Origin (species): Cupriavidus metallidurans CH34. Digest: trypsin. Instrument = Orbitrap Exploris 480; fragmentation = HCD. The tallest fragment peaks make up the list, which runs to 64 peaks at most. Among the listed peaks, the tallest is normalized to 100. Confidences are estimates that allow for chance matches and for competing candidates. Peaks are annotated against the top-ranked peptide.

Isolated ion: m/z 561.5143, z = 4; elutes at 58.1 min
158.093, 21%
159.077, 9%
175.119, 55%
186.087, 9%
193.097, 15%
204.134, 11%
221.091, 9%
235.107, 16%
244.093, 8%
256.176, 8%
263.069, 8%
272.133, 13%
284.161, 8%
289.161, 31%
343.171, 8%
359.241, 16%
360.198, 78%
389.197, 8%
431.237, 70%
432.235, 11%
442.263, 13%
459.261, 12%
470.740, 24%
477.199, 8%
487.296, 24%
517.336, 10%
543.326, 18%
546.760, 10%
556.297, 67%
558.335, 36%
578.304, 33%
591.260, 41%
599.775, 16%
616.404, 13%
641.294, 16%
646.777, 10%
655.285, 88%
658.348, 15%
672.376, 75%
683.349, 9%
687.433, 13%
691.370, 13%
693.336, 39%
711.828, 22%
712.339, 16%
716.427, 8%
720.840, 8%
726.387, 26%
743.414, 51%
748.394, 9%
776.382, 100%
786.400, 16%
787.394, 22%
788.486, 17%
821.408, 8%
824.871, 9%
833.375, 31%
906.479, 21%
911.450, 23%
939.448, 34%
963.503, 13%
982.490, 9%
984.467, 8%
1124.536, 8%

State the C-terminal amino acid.
Arginine [R].

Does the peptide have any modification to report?
Yes, this peptide carries carbamidomethylation on C2.

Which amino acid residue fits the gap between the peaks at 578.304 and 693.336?
Observed difference: 115.032. Matching residue: aspartate (D). Residue mass: 115.027.

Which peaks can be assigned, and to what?
b12++ at 655.285; y4 at 360.198; y5 at 431.237; y1 at 175.119; b11++ at 591.260; y7 at 693.336; y6 at 578.304; y3 at 289.161; b15++ at 833.375; b13++ at 711.828; y1-NH3 at 158.093; y3-NH3 at 272.133; b12-NH3++ at 646.777; b15-NH3++ at 824.871; internal-AGG at 186.087; b9++ at 477.199; y4-NH3 at 343.171

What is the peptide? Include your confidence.
1) GC[Carbamidomethyl]GHQAADRVEQLQDFAAGGR, near certain
Probable second peptide in the scan: RVWNYGYANAQAIR/3 at m/z 561.29, with b2 at 256.176; y3 at 359.241; y4 at 487.296; b4 at 556.297; y5 at 558.335; y6 at 672.376; y7 at 743.414; b6 at 776.382; y8 at 906.479; b7 at 939.448; y9 at 963.503